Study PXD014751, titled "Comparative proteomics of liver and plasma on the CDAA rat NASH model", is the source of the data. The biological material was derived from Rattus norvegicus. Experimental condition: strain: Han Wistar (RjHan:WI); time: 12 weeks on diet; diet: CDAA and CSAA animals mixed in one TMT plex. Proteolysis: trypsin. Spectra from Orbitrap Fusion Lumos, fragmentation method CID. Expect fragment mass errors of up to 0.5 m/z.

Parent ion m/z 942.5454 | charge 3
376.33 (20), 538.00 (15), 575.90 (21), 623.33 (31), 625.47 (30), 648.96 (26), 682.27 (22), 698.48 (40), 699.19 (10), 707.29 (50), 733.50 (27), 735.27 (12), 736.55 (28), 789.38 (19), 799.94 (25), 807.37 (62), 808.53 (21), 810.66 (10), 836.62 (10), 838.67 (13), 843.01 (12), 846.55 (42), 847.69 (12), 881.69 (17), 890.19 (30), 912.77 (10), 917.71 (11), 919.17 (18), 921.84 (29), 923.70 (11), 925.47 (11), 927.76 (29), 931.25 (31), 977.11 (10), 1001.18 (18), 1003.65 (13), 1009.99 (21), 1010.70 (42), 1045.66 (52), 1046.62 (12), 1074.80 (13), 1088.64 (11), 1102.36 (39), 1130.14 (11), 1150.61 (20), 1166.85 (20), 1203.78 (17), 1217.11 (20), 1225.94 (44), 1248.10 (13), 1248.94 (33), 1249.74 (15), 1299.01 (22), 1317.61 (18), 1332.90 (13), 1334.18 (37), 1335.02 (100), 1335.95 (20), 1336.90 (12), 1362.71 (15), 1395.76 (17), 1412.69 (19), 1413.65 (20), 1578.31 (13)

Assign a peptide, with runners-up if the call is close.
[TMT6plex]-TYEIAPVFVLMEEEVLK[TMT6plex]K[TMT6plex]
Confidence in the match: very high
Next best: none in contention

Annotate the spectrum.
376.33 (y1+), 538.00 (y5++), 623.33 (b3+), 625.47 (b9++), 733.50 (y2+), 735.27 (y15+++), 789.38 (b5-H2O+ or y9++), 807.37 (b5+), 808.53 (b5+ isotope), 838.67 (y10++), 846.55 (y3+), 847.69 (y3+ isotope), 1001.18 (y13-H2O++), 1003.65 (b7+), 1009.99 (y13++), 1045.66 (y14++), 1074.80 (y5+), 1102.36 (y15++), 1150.61 (b8+), 1166.85 (y16++), 1203.78 (y6+), 1225.94 (b17++), 1248.10 (y17++), 1332.90 (y7+), 1362.71 (b10+)

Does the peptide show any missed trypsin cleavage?
1 altogether: after K17.

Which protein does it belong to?
Cysteine sulfinic acid decarboxylase (Csad, Q64611), residues 117 to 134.